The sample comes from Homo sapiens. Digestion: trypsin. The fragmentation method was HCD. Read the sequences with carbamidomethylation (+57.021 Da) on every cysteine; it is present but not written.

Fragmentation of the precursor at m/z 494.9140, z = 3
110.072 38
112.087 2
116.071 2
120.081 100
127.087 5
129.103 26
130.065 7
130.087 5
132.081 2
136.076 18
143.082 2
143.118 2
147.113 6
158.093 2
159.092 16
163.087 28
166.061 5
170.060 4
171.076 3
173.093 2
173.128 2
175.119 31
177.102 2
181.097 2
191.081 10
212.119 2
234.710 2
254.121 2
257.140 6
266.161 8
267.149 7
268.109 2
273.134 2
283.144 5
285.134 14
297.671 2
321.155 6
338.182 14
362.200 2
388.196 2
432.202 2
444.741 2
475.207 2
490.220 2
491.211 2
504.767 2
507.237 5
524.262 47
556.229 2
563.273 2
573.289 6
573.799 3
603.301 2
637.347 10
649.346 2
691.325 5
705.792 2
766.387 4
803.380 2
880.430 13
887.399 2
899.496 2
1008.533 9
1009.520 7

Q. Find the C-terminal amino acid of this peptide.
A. That is arginine (R).

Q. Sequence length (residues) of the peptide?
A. It has 10 residues.

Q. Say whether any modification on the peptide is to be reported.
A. Yes, record carbamylation on the N-terminus.

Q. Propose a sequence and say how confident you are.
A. [Carbamyl]-FFHKNEIWYR (prob. 0.99)

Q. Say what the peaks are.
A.
  110.072 imm(H)
  112.087 imm(R-NH3)
  120.081 imm(F)
  136.076 imm(Y)
  158.093 y1-NH3
  159.092 imm(W)
  163.087 a1
  175.119 y1
  191.081 b1
  254.121 y3-NH3++
  257.140 FH-CO internal
  266.161 HK internal
  285.134 FH internal
  321.155 y2-NH3
  338.182 y2
  432.202 y6-NH3++
  475.207 b3
  504.767 y7++
  507.237 y3-NH3
  524.262 y3
  603.301 b4
  637.347 y4
  766.387 y5
  880.430 y6
  1008.533 y7

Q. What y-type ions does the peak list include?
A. y1, y2, y3, y4, y5, y6 and y7.

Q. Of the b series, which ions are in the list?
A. b1, b3 and b4.